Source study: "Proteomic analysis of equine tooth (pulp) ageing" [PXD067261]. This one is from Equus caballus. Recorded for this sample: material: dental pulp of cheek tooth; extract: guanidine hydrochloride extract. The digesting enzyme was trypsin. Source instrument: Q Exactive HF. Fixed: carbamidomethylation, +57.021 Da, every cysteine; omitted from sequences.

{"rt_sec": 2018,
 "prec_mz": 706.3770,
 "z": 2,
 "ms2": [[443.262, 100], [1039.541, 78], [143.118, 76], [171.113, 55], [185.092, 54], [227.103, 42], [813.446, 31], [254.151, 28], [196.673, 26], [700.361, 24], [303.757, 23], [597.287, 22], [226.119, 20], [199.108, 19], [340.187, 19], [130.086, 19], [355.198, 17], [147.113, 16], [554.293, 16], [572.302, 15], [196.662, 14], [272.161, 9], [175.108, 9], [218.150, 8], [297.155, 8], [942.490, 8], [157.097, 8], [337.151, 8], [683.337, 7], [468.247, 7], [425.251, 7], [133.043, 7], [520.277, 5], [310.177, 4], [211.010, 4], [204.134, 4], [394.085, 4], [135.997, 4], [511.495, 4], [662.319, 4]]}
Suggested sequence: AVTTPEIQEPQAK
Posterior probability: 99%
Modified residues: none; Calculated mass: 1410.7355 Da; Explained intensity: 79%; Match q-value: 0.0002; From protein: MARCKS-related protein (MARCKSL1, A0A9L0T312); Location: 164-176; Organism: Equus caballus; Order not shown by the fragments: A1-V2, P10-Q11
Labelled peaks:
* 443.262 = y4
* 1039.541 = y9
* 143.118 = a2
* 171.113 = b2
* 227.103 = PE internal
* 813.446 = y7
* 254.151 = b3-18
* 700.361 = y6
* 597.287 = PEIQE internal
* 226.119 = PQ internal
* 199.108 = TP internal
* 340.187 = PEI internal
* 130.086 = y1-17
* 355.198 = b4-18
* 147.113 = y1
* 554.293 = y5-18
* 572.302 = y5
* 272.161 = b3
* 218.150 = y2
* 297.155 = PQA internal
* 942.490 = y8
* 683.337 = y6-17
* 468.247 = PEIQ internal
* 425.251 = y4-18
* 520.277 = y9^2